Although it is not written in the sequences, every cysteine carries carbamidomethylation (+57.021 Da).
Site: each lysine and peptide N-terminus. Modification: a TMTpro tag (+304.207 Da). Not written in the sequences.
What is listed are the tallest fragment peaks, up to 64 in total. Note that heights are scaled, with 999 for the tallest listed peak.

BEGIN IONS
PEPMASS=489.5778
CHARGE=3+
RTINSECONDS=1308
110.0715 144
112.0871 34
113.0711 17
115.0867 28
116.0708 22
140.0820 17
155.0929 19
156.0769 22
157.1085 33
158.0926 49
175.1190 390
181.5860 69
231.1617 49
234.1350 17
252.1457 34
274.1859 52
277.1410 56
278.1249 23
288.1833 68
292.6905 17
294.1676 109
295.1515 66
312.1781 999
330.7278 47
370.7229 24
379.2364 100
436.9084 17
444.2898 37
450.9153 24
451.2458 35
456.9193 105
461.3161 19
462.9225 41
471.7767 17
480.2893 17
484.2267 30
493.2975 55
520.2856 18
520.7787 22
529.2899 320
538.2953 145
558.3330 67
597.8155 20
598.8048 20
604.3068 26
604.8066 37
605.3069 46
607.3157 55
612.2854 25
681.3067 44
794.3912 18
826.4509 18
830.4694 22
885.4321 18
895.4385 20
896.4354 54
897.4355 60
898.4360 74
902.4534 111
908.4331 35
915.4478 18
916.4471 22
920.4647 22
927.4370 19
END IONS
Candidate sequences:
* RNIS(+79.97)QGDHR, 99%
Modified residues: phosphorylation on S4 | Chemical formula: C50[13C]7H97N20[15N]2O21P | Calculated mass: 1465.7112 Da | Precursor mass error: +0.3 ppm | Explained intensity: 64% | Bond coverage: 6 of 8 | Source protein: Protein phosphatase PPM4, putative (PF3D7_1249300, Q8I4U1) | Location: 576-584
Matched peaks: 110.0715 [Imm-H], 112.0871 [Imm-R-NH3], 157.1085 [y1-H2O], 158.0926 [y1-NH3], 175.1190 [y1], 231.1617 [b1++], 288.1833 [b2++], 294.1676 [y2-H2O], 295.1515 [y2-NH3], 312.1781 [y2], 379.2364 [b4-H3PO4++], 456.9193 [prec-H3PO4+++], 461.3161 [b1], 471.7767 [b6-H3PO4++], 484.2267 [y4], 529.2899 [b7-H3PO4++], 558.3330 [b2-NH3], 597.8155 [b8-H3PO4++], 612.2854 [y5], 681.3067 [y6-H3PO4], 794.3912 [y7-H3PO4], 908.4331 [y8-H3PO4]

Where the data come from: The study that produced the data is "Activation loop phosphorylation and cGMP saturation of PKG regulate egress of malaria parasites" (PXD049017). Derived from Plasmodium falciparum 3D7. The study examines how stimulation loop phosphorylation (T695) and cGMP binding regulate the Plasmodium falciparum cGMP-dependent protein kinase PKG during egress. Schizonts from a PKG-GFP control line and rapamycin-treated T695A and T695E mutant lines were synchronised with compound 2, released for 15 minutes, and profiled by TMTpro 18-plex phosphoproteomics. All conditions are mixed in each run. Recorded for this sample: strain: 3D7; material: schizonts; treatment: compound 2 for 2 h then washout for 15 min; extract: phosphopeptides (SMOAC TiO2 and Fe-NTA), high pH reversed-phase fraction; tmt mix: PKG-GFP control, pkg T695A and pkg T695E lines (rapamycin treated), 3 biological x 2 technical replicates; fraction: 4. Proteins were proteolysed with trypsin. The spectra come from Orbitrap Eclipse, and fragmentation was by HCD.